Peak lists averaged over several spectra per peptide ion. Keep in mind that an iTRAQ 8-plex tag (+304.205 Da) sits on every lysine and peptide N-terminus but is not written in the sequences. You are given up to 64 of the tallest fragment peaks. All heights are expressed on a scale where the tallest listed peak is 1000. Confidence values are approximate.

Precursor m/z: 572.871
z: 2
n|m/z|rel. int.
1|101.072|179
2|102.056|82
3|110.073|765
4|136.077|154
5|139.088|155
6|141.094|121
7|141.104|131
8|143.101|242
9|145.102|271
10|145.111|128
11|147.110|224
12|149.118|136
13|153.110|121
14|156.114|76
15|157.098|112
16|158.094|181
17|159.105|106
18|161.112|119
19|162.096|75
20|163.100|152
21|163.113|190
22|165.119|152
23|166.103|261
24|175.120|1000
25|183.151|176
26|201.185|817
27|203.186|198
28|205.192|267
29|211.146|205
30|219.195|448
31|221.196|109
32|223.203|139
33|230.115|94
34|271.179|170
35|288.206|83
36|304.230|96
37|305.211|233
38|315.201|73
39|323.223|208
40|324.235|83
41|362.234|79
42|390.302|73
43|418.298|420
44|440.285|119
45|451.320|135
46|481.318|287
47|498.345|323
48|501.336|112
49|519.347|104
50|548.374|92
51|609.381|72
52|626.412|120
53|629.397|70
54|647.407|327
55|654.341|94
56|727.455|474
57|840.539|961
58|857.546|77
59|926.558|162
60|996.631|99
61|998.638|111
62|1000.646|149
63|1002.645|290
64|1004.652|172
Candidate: LTQPLLR
Confidence in the match: high
PTMs: only the fixed ones
Molecular formula: C45[13C]7H93N14[15N]O13
Intensity explained: 33%
Species: Escherichia coli
Stretches of unproven order: P4-L5
Ion assignments: {"175.12": "y1 +R", "288.21": "y2 +L", "498.35": "y4 +PL", "626.41": "y5 +Q", "727.46": "y6 +T", "418.30": "b1 +L", "519.35": "b2 +T", "647.41": "b3 +Q", "857.55": "b5 +PL", "158.09": "y1-NH3", "271.18": "y2-NH3", "481.32": "y4-NH3", "609.38": "y5-NH3", "501.34": "b2-H2O", "629.40": "b3-H2O", "390.30": "a1", "324.24": "int(PLL)", "101.07": "Imm-Q", "305.21": "tag ion"}

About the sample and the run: In terms of species, the sample is from Escherichia coli. Ion dissociation was performed by HCD.